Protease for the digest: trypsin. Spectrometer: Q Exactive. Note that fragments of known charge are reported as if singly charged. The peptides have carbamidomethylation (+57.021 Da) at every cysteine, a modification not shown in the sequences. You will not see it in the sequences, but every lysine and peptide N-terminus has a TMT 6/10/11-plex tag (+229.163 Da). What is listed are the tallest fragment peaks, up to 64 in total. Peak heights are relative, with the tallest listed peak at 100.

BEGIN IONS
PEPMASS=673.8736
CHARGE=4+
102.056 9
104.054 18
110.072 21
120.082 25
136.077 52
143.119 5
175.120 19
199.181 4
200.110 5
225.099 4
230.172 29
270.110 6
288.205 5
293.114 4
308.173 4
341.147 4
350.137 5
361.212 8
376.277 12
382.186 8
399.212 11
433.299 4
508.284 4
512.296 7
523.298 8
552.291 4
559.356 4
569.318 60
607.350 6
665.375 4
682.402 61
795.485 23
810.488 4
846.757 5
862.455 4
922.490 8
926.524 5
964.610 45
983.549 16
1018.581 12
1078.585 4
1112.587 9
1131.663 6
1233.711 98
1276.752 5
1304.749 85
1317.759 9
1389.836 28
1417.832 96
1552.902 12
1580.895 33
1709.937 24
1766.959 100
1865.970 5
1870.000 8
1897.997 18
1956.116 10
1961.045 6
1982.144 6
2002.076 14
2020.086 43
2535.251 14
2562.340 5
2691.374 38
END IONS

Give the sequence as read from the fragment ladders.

Taking the precursor at m/z 673.8736 with its charge of 4+, we get a neutral mass of 2691.465 Da.

y series | from C-terminus | start H2O + H+ (19.018):
y1 175.120: +156.102 = R
y3 399.212: +224.092 = a gap (could be H + S, in either order)
y4 512.296: +113.084 = L/I
y5 569.318: +57.022 = G
y6 682.402: +113.084 = L/I
y7 795.485: +113.083 = L/I
y8 926.524: +131.039 = M
y9 983.549: +57.025 = G
y10 1112.587: +129.038 = E
Final y -> MH+: 1579.89 = an unresolved gap

With a proton (1.007) as the starting point, the b ladder from the N-terminus reads:
b1 361.212: +360.205 = M with the terminal +229.16
b2 508.284: +147.072 = F
b3 607.350: +99.066 = V
b4 964.610: +357.260 = K(+229.16)
b? 1233.711: +269.101 = an unresolved gap
b? 1304.749: +71.038 = A
b? 1417.832: +113.083 = L/I
b? 1580.895: +163.063 = Y
b? 1709.937: +129.042 = E
b? 1766.959: +57.022 = G
b? 1897.997: +131.038 = M

That gives MFVK[269.101]ALYEGMLLGL[224.092]R; these steps do not settle the rest. Mass does not tell L from I, so L stands for either.

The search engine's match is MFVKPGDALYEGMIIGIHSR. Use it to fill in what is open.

PGD weighs 269.101, for the gap of 269.101.
HS weighs 224.091, for the gap of 224.092.
Total: 2691.465 Da calculated, 2691.465 Da from the precursor.

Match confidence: 99%
Annotated peaks: immonium E (102.06); immonium M (104.05); immonium H (110.07); immonium F (120.08); immonium Y (136.08); y1 (175.12); y3^2 (200.11); internal-HS (225.10); intact tag (230.17); internal-PGD (270.11); internal-YE (293.11); internal-GIH (308.17); internal-PGDA (341.15); internal-YEG (350.14); b1 (361.21); y3-17 (382.19); y3 (399.21); b2 (508.28); y4 (512.30); y5-17 (552.29); y5 (569.32); b3 (607.35); y6-17 (665.38); y6 (682.40); y7 (795.49); y8 (926.52); b4 (964.61); y9 (983.55); y10 (1112.59); b7 (1233.71); a8 (1276.75); b8 (1304.75); a9 (1389.84); b9 (1417.83); a10 (1552.90); b10 (1580.90); b11 (1709.94); b12 (1766.96); a13 (1870.00); b13 (1898.00)